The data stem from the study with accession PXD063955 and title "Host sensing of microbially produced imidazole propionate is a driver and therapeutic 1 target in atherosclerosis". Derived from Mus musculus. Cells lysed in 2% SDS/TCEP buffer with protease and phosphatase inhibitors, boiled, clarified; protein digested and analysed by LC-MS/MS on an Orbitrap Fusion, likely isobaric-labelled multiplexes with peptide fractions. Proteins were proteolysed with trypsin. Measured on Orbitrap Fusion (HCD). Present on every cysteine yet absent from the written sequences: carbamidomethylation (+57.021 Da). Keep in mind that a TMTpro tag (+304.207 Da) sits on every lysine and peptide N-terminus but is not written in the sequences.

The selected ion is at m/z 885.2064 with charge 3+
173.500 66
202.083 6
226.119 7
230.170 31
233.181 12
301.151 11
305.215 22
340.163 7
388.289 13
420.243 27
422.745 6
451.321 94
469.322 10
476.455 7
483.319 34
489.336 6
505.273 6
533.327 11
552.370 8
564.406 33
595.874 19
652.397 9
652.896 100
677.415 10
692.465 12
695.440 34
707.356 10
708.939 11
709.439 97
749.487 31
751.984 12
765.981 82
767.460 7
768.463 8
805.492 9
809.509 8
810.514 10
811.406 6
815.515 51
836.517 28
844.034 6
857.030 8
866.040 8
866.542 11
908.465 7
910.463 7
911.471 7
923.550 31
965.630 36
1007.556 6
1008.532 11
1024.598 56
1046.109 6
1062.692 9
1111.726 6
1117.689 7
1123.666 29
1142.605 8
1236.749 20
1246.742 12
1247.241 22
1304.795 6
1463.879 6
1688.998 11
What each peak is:
  226.119 int. PQ
  305.215 whole tag
  340.163 int. PQN
  420.243 b1
  451.321 y1
  483.319 b3++
  533.327 b2
  564.406 y2
  595.874 b5++
  652.896 b6++
  692.465 y3
  709.439 b7++
  749.487 y4
  765.981 b8++
  815.515 b9++
  836.517 y5
  857.030 b10-H2O++
  866.040 b10++
  866.542 b10++ isotope
  923.550 y6
  965.630 b3
  1024.598 y7
  1062.692 b4
  1117.689 y15++
  1123.666 y8
  1236.749 y9
  1304.795 b6
  1463.879 y11
  1688.998 y13
Top candidate: DLKPQNILVTSSGQIK
Confidence: 99%
Could also be: none
Modifications: only the fixed ones | Mass error: -0.8 ppm | Source protein: Cyclin-dependent kinase 6 (Cdk6, Q64261) | Residues whose order the peaks leave open: none